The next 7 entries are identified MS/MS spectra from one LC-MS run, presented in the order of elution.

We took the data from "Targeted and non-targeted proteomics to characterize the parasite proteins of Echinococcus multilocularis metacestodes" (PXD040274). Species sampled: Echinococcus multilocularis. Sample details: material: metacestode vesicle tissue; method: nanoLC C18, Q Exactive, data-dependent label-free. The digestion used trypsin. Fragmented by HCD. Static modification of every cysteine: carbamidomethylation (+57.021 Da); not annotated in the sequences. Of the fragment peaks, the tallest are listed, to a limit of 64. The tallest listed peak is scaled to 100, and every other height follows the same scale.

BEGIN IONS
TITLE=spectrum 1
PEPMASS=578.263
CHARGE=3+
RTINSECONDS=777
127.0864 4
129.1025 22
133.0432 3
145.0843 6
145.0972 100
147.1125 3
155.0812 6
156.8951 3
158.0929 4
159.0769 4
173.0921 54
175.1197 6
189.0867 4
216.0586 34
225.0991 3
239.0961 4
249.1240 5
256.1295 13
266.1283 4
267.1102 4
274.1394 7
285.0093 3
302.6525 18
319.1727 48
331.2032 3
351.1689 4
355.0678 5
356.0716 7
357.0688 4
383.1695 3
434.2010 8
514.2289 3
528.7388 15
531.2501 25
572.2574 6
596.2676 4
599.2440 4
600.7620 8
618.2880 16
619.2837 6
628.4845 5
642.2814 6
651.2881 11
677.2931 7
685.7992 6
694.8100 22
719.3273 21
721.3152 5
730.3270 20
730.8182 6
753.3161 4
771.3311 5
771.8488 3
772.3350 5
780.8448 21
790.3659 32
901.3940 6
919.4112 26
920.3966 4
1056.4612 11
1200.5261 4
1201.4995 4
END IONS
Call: TATASTGSHEATSPDGSR 0.99
Chemical formula: C67H109N23O31
Calculated mass: 1731.7660 Da
Intensity explained: 76%
Fragment assignments:
- a2, 145.0972
- b2-H2O, 155.0812
- y1-NH3, 158.0929
- internal AS, 159.0769
- b2, 173.0921
- y1, 175.1197
- internal ST, 189.0867
- internal SH, 225.0991
- b3-H2O, 256.1295
- y5 2+, 266.1283
- internal HE, 267.1102
- b3, 274.1394
- y3, 319.1727
- y7-H2O 2+, 351.1689
- internal TGSH, 383.1695
- y4, 434.2010
- y5-NH3, 514.2289
- y10 2+, 528.7388
- y5, 531.2501
- y11 2+, 572.2574
- y12 2+, 600.7620
- y6, 618.2880
- y13-H2O 2+, 642.2814
- y13 2+, 651.2881
- y14-H2O 2+, 685.7992
- y14 2+, 694.8100
- y7, 719.3273
- y15-H2O 2+, 721.3152
- y15 2+, 730.3270
- y16-H2O 2+, 771.8488
- y16-NH3 2+, 772.3350
- y16 2+, 780.8448
- y8, 790.3659
- y9-H2O, 901.3940
- y9, 919.4112
- y10, 1056.4612
- y12, 1200.5261

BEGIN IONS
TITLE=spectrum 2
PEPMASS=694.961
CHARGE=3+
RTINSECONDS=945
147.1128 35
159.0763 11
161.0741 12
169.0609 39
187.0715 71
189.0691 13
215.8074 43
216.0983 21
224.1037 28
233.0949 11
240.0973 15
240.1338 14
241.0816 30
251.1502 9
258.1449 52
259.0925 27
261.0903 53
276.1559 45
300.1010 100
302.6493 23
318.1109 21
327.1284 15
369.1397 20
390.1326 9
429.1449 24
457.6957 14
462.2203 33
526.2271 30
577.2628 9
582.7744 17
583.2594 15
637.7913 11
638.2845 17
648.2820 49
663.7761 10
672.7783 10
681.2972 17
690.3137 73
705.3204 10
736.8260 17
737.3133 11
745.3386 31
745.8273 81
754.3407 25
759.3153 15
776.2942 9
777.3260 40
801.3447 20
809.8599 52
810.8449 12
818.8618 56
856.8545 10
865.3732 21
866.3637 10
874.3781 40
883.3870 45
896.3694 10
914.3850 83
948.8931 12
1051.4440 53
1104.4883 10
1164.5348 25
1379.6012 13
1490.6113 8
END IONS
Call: EGMEEQSQLHHEGEGEEK 0.99
Chemical formula: C83H127N25O36S
Calculated mass: 2081.8596 Da
Intensity explained: 80%
Fragment assignments:
- y1, 147.1128
- a2, 159.0763
- internal GM-CO, 161.0741
- b2-H2O, 169.0609
- b2, 187.0715
- internal GM, 189.0691
- internal QS, 216.0983
- internal ME-CO, 233.0949
- internal EE-H2O, 241.0816
- internal LH, 251.1502
- y2-H2O, 258.1449
- internal EE, 259.0925
- internal ME, 261.0903
- y2, 276.1559
- b3-H2O, 300.1010
- b3, 318.1109
- internal MEE, 390.1326
- b4-H2O, 429.1449
- y8 2+, 457.6957
- y4, 462.2203
- y9 2+, 526.2271
- y10 2+, 582.7744
- y11-H2O 2+, 637.7913
- y11-NH3 2+, 638.2845
- y6, 648.2820
- y12 2+, 690.3137
- y13-H2O 2+, 745.3386
- y13-NH3 2+, 745.8273
- y13 2+, 754.3407
- y7-H2O, 759.3153
- y7, 777.3260
- y14-H2O 2+, 809.8599
- y14 2+, 818.8618
- y15-H2O 2+, 874.3781
- y15 2+, 883.3870
- y8-H2O, 896.3694
- y8, 914.3850
- y16 2+, 948.8931
- y9, 1051.4440
- y10, 1164.5348
- y12, 1379.6012

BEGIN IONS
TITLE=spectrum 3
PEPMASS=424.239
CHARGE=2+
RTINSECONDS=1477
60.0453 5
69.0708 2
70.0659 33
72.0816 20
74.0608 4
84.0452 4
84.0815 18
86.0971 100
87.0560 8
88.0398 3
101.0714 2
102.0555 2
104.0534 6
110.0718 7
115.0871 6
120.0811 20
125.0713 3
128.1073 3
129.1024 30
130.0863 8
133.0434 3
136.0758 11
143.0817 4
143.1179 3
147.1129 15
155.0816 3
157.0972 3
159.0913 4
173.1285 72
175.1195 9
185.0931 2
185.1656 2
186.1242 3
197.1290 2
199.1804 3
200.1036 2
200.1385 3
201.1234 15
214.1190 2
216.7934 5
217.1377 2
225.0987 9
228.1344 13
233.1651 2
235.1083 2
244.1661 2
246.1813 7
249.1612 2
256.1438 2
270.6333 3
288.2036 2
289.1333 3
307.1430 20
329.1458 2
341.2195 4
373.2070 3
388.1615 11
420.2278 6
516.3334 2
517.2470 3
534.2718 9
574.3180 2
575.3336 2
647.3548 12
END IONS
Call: SLINICK 0.99
Chemical formula: C36H66N10O11S
Calculated mass: 846.4633 Da
Intensity explained: 60%
Fragment assignments:
- a1, 60.0453
- immonium K-NH3, 84.0815
- immonium L/I, 86.0971
- immonium N, 87.0560
- y1-H2O, 129.1024
- y1-NH3, 130.0863
- immonium C(cam), 133.0434
- y1, 147.1129
- a2, 173.1285
- internal IN-CO, 200.1385
- b2, 201.1234
- internal IN, 228.1344
- y2-H2O, 289.1333
- y2, 307.1430
- internal LIN, 341.2195
- y3, 420.2278
- y4-NH3, 517.2470
- y4, 534.2718
- y5, 647.3548

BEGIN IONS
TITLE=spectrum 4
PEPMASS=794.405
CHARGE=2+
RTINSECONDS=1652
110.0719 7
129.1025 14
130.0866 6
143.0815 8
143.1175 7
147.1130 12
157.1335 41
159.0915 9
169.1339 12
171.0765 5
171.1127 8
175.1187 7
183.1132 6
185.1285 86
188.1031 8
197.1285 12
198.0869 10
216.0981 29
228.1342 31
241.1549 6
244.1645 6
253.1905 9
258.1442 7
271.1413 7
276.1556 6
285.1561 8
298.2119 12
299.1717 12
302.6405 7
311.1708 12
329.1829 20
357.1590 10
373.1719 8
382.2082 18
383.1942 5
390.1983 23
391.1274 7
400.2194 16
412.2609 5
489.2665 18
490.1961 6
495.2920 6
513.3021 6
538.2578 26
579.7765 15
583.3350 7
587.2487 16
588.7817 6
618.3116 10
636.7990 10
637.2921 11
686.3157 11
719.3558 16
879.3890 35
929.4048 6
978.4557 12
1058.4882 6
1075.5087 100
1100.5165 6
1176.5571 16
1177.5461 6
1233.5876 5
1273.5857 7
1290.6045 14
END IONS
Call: IALNTPVCTEVNEK 0.99
Chemical formula: C67H114N18O24S
Calculated mass: 1586.7974 Da
Intensity explained: 82%
Fragment assignments:
- y1-H2O, 129.1025
- y1-NH3, 130.0866
- y1, 147.1130
- a2, 157.1335
- internal PV-CO, 169.1339
- b2, 185.1285
- internal NT-CO, 188.1031
- internal PV, 197.1285
- internal NT-H2O, 198.0869
- internal NT, 216.0981
- internal LN, 228.1342
- y2-H2O, 258.1442
- y2, 276.1556
- b3, 298.2119
- internal ALN, 299.1717
- internal LNT-H2O, 311.1708
- internal LNT, 329.1829
- internal PVC, 357.1590
- y3-NH3, 373.1719
- y3, 390.1983
- internal CTE, 391.1274
- internal ALNT, 400.2194
- y4, 489.2665
- internal VCTE, 490.1961
- b5-H2O, 495.2920
- b5, 513.3021
- y9 2+, 538.2578
- y10-H2O 2+, 579.7765
- internal PVCTE, 587.2487
- y10 2+, 588.7817
- y5, 618.3116
- y11-H2O 2+, 636.7990
- y11-NH3 2+, 637.2921
- internal PVCTEV, 686.3157
- y6, 719.3558
- y7, 879.3890
- y8, 978.4557
- y9-NH3, 1058.4882
- y9, 1075.5087
- y10, 1176.5571
- y11, 1290.6045

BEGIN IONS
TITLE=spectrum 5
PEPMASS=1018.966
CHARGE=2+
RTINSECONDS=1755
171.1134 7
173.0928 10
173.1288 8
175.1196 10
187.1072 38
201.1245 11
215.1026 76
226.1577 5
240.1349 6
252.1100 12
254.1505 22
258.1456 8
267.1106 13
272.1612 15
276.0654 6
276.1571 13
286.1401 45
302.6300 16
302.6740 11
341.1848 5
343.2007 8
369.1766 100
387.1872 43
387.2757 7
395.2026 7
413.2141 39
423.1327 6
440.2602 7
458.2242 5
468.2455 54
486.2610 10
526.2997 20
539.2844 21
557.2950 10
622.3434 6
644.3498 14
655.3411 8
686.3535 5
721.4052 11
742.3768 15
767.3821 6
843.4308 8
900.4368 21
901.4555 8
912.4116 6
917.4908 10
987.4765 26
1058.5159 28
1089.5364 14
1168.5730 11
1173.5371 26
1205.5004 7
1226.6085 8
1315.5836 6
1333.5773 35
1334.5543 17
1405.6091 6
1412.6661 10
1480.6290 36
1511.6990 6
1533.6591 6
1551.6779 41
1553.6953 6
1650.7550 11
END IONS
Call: DVATVAFCDASGTSEIHEK 0.99
Chemical formula: C85H133N23O33S
Calculated mass: 2035.9157 Da
Intensity explained: 79%
Fragment assignments:
- internal VA, 171.1134
- internal AT, 173.0928
- internal TV-CO, 173.1288
- a2, 187.1072
- internal TV, 201.1245
- b2, 215.1026
- internal VAT-H2O, 254.1505
- a3, 258.1456
- internal HE, 267.1106
- internal VAT, 272.1612
- internal CD, 276.0654
- y2, 276.1571
- b3, 286.1401
- internal ATVA, 343.2007
- b4-H2O, 369.1766
- b4, 387.1872
- y3-H2O, 395.2026
- y3, 413.2141
- internal FCD, 423.1327
- b5-H2O, 468.2455
- b5, 486.2610
- y4, 526.2997
- b6-H2O, 539.2844
- b6, 557.2950
- y5, 655.3411
- b7-H2O, 686.3535
- y6, 742.3768
- y7, 843.4308
- y8, 900.4368
- y9, 987.4765
- y10, 1058.5159
- y11, 1173.5371
- y12-H2O, 1315.5836
- y12, 1333.5773
- y13, 1480.6290
- y14-H2O, 1533.6591
- y14, 1551.6779
- y15, 1650.7550

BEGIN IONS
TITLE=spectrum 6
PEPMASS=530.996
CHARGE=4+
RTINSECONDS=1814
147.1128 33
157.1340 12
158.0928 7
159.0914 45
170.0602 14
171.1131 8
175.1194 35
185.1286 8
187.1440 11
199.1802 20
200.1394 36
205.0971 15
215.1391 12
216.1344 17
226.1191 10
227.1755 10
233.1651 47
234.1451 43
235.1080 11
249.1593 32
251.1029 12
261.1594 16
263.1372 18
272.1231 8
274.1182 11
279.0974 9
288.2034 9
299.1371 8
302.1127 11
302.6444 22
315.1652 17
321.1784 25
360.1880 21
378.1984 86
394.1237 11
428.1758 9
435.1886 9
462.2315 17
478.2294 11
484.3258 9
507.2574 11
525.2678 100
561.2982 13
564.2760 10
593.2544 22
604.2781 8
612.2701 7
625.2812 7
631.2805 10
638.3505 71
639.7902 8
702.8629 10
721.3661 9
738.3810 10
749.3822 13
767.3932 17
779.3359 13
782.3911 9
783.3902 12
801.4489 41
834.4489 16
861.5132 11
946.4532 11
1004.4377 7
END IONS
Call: AKDYDWKDSNMELFGSSK 0.99
Chemical formula: C93H137N23O32S
Calculated mass: 2119.9521 Da
Intensity explained: 61%
Fragment assignments:
- y1, 147.1128
- immonium W, 159.0914
- b2, 200.1394
- internal FG, 205.0971
- y2-H2O, 216.1344
- internal LF-CO, 233.1651
- y2, 234.1451
- internal DY-CO, 251.1029
- internal LF, 261.1594
- y5 2+, 263.1372
- internal DW-CO, 274.1182
- internal DY, 279.0974
- internal DW, 302.1127
- b3, 315.1652
- y3, 321.1784
- y4-H2O, 360.1880
- y4, 378.1984
- internal DYD, 394.1237
- b4, 478.2294
- y5-H2O, 507.2574
- y5, 525.2678
- b5, 593.2544
- b10 2+, 612.2701
- y6, 638.3505
- y7-H2O, 749.3822
- y7, 767.3932
- b6, 779.3359

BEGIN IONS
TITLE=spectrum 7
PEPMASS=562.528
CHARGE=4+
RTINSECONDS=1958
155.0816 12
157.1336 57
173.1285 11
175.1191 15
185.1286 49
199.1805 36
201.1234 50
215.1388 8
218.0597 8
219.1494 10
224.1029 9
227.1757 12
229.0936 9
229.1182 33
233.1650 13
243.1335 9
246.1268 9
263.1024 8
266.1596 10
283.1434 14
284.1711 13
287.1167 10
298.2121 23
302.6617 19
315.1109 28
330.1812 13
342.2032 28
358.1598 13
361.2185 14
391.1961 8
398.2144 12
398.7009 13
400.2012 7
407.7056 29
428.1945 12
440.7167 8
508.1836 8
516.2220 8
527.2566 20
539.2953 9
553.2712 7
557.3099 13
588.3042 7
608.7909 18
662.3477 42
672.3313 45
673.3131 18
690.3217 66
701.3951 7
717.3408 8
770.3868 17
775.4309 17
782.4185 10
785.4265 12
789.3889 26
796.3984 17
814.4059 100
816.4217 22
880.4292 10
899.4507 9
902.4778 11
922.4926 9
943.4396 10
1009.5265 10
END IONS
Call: EGLKFDINNPGCIVYENHK 0.90
Chemical formula: C99H151N27O31S
Calculated mass: 2246.0790 Da
Intensity explained: 27%
Fragment assignments:
- y2-H2O, 266.1596
- y2, 284.1711
- internal PGC, 315.1109
- internal KFD, 391.1961
- y3, 398.2144
- internal PGCI, 428.1945
- y4, 527.2566
- b5-H2O, 557.3099
- y10 2+, 608.7909
- b6-H2O, 672.3313
- b12 2+, 673.3131
- y5, 690.3217
- b14-H2O 2+, 770.3868
- y6, 789.3889
- y7, 902.4778